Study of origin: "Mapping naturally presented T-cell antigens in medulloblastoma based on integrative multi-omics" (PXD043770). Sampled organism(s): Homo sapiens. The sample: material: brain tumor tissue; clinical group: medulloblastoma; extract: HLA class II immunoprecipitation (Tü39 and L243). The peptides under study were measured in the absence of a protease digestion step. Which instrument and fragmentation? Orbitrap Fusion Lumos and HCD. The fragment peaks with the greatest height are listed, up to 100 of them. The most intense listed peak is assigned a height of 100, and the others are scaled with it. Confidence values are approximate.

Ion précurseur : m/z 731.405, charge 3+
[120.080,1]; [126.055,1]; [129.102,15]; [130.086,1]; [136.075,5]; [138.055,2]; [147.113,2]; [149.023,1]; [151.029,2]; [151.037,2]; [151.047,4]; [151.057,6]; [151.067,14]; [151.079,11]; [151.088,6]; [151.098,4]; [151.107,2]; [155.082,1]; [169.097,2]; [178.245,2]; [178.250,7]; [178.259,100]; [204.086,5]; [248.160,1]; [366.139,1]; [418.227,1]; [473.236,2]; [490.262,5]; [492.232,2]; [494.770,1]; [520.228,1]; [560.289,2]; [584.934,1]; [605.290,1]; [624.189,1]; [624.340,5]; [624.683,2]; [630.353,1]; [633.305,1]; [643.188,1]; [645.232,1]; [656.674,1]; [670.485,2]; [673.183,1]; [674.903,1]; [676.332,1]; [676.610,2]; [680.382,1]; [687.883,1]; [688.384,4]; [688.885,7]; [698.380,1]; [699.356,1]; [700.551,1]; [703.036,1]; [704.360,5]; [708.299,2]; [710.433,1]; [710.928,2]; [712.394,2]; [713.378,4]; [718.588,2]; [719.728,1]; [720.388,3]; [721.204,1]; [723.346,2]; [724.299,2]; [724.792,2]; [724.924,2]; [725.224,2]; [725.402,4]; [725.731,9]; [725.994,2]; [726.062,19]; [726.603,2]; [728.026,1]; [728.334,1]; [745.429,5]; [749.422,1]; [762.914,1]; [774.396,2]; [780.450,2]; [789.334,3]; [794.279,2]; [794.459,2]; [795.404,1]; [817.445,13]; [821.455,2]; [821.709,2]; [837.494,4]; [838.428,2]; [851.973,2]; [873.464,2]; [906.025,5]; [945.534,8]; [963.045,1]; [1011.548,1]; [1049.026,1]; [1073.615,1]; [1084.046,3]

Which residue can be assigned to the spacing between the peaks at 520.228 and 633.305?
A residue mass of 113.084, that of leucine or isoleucine (L/I), matches the observed gap of 113.077.

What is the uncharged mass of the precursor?
From (m/z − 1.00728) × 3 we get 2191.193 Da.

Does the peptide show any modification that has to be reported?
No, nothing to report.

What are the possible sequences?
GPNNHLLKNMKKIVDQNTK [confident]

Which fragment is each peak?
147.11 y1+, 248.16 y2+, 490.26 y4+, 605.29 y5+, 704.36 y6+, 817.45 y7+, 945.53 y8+, 780.45 y13++, 712.39 y18+++, 155.08 b2+, 520.23 b5+, 633.31 b6+, 494.77 b9++, 560.29 b10++, 624.34 b11++, 688.38 b12++, 794.46 b14++, 851.97 b15++, 129.10 y1-H2O+, 130.09 y1-NH3+, 473.24 y4-NH3+, 366.14 b4-NH3+, 492.23 a5+, 725.40 precursor-H2O+++, 725.73 precursor-NH3+++, 726.06 precursor-NH3+++ iso1